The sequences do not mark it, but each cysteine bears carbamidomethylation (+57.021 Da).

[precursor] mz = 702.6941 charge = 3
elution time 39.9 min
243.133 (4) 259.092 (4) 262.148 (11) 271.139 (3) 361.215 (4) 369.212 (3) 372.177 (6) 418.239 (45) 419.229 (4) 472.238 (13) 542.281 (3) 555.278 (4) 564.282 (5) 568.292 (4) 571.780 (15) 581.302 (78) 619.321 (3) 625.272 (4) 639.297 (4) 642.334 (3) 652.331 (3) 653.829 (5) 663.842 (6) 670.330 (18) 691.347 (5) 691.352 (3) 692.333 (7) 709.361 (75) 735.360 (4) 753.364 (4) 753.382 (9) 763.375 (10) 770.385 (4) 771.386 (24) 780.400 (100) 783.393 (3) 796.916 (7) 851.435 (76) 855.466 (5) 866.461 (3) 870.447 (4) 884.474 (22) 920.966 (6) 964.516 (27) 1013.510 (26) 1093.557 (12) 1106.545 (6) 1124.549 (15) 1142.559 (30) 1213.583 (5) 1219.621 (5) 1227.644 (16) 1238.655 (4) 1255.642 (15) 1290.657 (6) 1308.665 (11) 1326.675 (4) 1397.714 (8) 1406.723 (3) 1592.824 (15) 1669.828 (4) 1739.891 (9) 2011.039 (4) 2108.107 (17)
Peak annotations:
y2 +SR: 262.15
y3 +V: 361.22
y4 +G: 418.24
y5 +Y: 581.30
y6 +Q: 709.36
y7 +A: 780.40
y8 +A: 851.44
y9 +L: 964.52
y10 +E: 1093.56
b4: 472.24
b6 +PT: 670.33
b7 +T: 771.39
b8 +L: 884.47
b9 +E: 1013.51
b10 +E: 1142.56
b10++: 571.78
b11 +L: 1255.64
b12 +A: 1326.68
b12++: 663.84
b13 +A: 1397.71
y5-NH3: 564.28
y6-H2O: 691.35
y6-NH3: 692.33
y7-NH3: 763.38
b6-H2O: 652.33
b7-H2O: 753.38
b8-H2O: 866.46
b10-H2O: 1124.55
b11-H2O++: 619.32
b12-H2O: 1308.67
a11: 1227.64
internal LE: 243.13
internal EE: 259.09
internal AAQ: 271.14
internal LEE: 372.18
internal PTTLE: 542.28
ID: LKDDPTTLEELAAQYGVSR
Est. probability: 99%
Molecular formula: C91H148N24O33
Monoisotopic mass: 2105.0641 Da
Precursor mass error: -1.7 ppm
Matched intensity: 83%
Cleavages seen: 13 of 18
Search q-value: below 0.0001
Source protein: RNA polymerase sigma factor RpoH (rpoH, B8H3C3)
Residues: 247-265
Species: Caulobacter vibrioides
Observed mass: 2105.060 Da

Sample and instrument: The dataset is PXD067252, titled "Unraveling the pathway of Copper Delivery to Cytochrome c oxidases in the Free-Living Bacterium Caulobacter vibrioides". Organism(s): Caulobacter vibrioides NA1000. The sample: strain: NA1000; material: whole cells. Protease for the digest: trypsin. The mass spectrometer used for acquisition was timsTOF Pro.